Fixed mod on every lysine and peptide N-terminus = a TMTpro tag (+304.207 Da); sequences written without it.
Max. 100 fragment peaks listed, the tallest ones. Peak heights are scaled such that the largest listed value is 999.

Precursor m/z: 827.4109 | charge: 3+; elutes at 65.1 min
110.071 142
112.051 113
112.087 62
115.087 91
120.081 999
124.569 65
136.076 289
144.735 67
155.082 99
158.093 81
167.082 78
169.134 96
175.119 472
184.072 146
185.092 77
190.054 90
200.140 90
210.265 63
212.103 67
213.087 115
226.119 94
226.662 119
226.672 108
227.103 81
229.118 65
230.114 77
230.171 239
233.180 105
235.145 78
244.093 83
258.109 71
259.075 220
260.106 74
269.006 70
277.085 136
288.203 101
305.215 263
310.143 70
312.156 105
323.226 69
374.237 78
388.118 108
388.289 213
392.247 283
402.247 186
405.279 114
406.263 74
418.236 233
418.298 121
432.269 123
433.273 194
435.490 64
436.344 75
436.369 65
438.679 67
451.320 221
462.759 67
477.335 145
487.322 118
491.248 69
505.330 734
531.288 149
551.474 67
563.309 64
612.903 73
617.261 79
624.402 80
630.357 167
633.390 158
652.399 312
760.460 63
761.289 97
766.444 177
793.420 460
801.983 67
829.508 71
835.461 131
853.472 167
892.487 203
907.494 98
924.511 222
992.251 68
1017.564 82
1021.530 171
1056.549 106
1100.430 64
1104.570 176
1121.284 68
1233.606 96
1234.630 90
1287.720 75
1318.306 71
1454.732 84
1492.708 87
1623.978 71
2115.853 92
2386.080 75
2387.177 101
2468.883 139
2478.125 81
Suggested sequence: SIFNSAMQEM[Oxidation]EVYVENIR (prob. 0.65); SIFNSAM[Oxidation]QEMEVYVENIR (prob. 0.35)
The peaks do not settle the modification site.
From protein: MYND-type zinc finger-containing chromatin reader ZMYND8 (ZMYND8, Q9ULU4)
Species: Homo sapiens
Observed mass: 2479.211 Da
Annotation for the leading candidate: 175.119 is y1; 288.203 is y2; 402.247 is y3; 531.288 is y4; 630.357 is y5; 793.420 is y6; 892.487 is y7; 1021.530 is y8; 392.247 is b1; 505.330 is b2; 652.399 is b3; 766.444 is b4; 853.472 is b5; 924.511 is b6; 158.093 is y1-17; 1104.570 is y9-64; 1233.606 is y10-64; 1492.708 is y12-64; 487.322 is b2-18; 835.461 is b5-18; 477.335 is a2; 624.402 is a3; 229.118 is int EV; 230.114 is int QE-28; 244.093 is int EN; 258.109 is int QE; 259.075 is int EM[Oxidation]-18; 260.106 is int MQ; 277.085 is int EM[Oxidation]; 491.248 is int EVYV; 112.087 is imm R-17; 120.081 is imm F; 136.076 is imm Y; 305.215 is cleaved tag

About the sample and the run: The sample under study is from Homo sapiens. Digestion protease: trypsin. How were the spectra acquired? On Orbitrap Exploris 480, using HCD.